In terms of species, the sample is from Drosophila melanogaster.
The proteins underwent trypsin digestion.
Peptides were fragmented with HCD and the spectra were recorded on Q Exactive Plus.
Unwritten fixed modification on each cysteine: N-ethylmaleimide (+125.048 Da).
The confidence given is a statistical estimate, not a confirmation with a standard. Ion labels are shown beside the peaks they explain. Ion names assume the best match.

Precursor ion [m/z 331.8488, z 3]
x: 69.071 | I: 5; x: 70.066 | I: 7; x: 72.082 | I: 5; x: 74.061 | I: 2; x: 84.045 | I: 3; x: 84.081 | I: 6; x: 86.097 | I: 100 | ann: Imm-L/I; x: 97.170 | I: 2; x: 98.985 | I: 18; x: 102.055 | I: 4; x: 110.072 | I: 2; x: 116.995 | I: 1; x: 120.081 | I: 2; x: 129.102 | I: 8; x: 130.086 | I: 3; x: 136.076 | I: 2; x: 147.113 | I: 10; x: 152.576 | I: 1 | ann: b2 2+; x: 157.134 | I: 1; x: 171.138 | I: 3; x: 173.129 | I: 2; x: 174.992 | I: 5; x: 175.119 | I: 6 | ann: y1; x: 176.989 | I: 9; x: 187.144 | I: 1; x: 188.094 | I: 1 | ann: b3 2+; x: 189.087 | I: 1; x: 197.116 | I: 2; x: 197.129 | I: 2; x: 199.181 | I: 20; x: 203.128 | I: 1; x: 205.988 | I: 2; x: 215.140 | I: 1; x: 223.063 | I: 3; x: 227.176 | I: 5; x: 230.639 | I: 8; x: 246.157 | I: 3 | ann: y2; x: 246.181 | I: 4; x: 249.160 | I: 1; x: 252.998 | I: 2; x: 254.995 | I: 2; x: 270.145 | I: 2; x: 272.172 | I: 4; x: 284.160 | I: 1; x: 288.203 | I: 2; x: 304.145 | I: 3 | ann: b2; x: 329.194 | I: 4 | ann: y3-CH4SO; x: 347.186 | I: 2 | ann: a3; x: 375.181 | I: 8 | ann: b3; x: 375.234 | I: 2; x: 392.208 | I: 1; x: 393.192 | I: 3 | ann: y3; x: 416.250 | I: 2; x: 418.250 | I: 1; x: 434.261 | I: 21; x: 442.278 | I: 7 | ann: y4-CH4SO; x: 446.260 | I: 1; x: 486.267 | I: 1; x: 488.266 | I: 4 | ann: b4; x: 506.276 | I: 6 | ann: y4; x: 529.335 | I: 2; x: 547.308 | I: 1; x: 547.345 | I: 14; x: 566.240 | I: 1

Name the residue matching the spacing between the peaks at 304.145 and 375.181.
Between the peaks lies a gap of 71.036, matching alanine (A), for which the residue mass is 71.037.

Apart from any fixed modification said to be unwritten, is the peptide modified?
Yes. To report: oxidation on M2 and oxidation on M6.

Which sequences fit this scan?
RM[+15.9949]AILM[+15.9949]AR [near certain]

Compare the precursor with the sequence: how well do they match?
The theoretical value, m/z 331.8493, yields a relative error of -1.4 ppm.

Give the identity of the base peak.
mz=86.097; ion=Imm-L/I; description=the immonium ion of leucine or isoleucine